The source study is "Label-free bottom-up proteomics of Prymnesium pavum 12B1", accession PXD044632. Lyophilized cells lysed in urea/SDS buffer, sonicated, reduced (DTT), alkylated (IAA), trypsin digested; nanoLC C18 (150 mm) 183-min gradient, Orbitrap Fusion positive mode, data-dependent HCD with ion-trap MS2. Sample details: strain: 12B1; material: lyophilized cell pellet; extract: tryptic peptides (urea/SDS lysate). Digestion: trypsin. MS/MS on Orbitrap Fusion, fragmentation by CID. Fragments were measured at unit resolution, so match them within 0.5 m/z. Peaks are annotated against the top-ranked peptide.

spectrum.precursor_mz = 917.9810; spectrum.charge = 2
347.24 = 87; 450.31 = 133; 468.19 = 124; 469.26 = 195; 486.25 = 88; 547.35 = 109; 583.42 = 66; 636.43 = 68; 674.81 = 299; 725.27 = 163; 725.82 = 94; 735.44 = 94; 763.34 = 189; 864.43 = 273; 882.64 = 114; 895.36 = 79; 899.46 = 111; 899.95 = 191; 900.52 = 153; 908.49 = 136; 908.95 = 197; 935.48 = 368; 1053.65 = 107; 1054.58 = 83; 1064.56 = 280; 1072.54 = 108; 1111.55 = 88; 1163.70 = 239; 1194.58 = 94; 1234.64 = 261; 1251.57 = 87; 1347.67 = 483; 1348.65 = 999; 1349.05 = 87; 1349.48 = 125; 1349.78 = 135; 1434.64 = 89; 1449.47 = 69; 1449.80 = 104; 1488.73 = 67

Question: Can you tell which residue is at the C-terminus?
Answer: K (lysine).

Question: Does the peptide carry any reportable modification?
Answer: No reportable modification.

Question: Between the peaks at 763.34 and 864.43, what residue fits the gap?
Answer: Subtraction gives 101.09, which matches the residue mass of threonine (T) (101.05).

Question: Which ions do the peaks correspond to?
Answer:
347.24  y3
547.35  y5
763.34  y7
864.43  y8
935.48  y9
468.19  y9²⁺
1064.56  y10
1163.70  y11
1234.64  y12
1347.67  y13
1434.64  y14
900.52  b9
1072.54  b11
1488.73  b15
583.42  b6-H2O
908.95  precursor-H2O²⁺

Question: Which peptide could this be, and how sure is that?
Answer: VTTVSIAVEATDTAESLK
Posterior probability: 99%

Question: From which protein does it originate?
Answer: Ubiquitin-like domain-containing protein (AB1Y20_002441, A0AB34JAN2), residues 88 to 105.

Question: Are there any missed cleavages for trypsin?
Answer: Zero.

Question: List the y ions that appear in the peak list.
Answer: y3, y5, y7, y8, y9, y10, y11, y12, y13 and y14.

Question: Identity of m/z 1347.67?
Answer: Peak at m/z 1347.67, assigned y13: the last 13 residues (IAVEATDTAESLK), charge 1+.